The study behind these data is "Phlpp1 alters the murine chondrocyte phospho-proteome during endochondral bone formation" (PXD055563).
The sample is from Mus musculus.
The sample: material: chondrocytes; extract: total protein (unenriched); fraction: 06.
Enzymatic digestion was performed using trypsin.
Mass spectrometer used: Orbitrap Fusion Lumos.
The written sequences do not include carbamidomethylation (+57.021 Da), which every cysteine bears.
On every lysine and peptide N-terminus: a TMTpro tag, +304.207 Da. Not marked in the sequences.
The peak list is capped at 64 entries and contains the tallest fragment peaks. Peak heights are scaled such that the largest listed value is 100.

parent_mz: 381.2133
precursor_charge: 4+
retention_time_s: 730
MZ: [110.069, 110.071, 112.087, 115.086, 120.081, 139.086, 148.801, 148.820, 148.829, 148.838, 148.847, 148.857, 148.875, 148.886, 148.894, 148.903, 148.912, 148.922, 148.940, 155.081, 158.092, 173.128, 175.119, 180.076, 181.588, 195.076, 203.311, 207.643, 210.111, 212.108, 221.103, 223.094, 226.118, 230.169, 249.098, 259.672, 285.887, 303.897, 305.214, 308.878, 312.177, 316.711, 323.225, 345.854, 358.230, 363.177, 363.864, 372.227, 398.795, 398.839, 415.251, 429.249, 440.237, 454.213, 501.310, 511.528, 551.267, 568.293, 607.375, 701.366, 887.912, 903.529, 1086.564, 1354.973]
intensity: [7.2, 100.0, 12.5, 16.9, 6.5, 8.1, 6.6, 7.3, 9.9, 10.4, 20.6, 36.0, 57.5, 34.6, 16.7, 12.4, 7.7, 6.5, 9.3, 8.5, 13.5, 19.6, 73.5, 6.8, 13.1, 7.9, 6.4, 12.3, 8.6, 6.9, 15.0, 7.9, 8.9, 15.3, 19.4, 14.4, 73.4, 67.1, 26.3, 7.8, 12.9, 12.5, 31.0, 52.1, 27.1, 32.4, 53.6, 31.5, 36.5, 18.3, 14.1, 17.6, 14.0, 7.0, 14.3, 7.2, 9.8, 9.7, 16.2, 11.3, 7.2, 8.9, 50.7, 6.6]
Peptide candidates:
1) RGPQNPQQHR (confidence 99%)
Mods: only the fixed ones
Formula: C57[13C]7H105N23[15N]2O18
Theoretical neutral mass: 1520.8245 Da
Intensity explained: 27%
Bonds covered: 7 of 9
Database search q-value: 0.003
Species: Mus musculus
Measured neutral mass: 1520.824 Da
Marked peaks: 175.119: y1, 312.177: y2, 440.237: y3, 568.293: y4, 259.672: b2++, 372.227: b4++, 429.249: b5++, 158.092: y1-NH3, 212.108: y3-NH3++, 551.267: y4-NH3, 501.310: b2-NH3, 110.071: Imm-H, 112.087: Imm-R-NH3, 305.214: tag ion